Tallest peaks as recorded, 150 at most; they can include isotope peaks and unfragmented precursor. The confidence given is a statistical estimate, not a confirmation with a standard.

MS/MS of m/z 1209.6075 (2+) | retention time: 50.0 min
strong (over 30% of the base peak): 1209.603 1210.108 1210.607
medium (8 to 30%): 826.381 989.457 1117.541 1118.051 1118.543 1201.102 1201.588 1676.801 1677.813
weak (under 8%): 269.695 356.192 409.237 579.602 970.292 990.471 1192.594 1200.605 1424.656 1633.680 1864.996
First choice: AIGGGLSSVGGGSSTIKYTTTSSSSR
How sure: 0.60
Precursor neutral mass: 2417.200 Da
Annotated peaks: [(356.192, "b5"), (826.381, "y8"), (989.457, "y9"), (1117.541, "y10"), (1118.543, "y10 isotope"), (1200.605, "precursor-H2O++"), (1201.102, "precursor-H2O++ isotope"), (1209.603, "precursor++"), (1210.108, "precursor++ isotope"), (1210.607, "precursor++ 2nd isotope"), (1676.801, "y17"), (1677.813, "y17 isotope")]

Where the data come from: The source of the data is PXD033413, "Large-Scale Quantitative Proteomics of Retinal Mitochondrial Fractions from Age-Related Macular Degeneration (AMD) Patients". Sample: Homo sapiens. The sample: material: retinal pigment epithelium, organelle-enriched fraction; clinical group: no AMD (Minnesota Grading System stage 1). Protease used: trypsin. Mass spectrometer used: Orbitrap Fusion Lumos.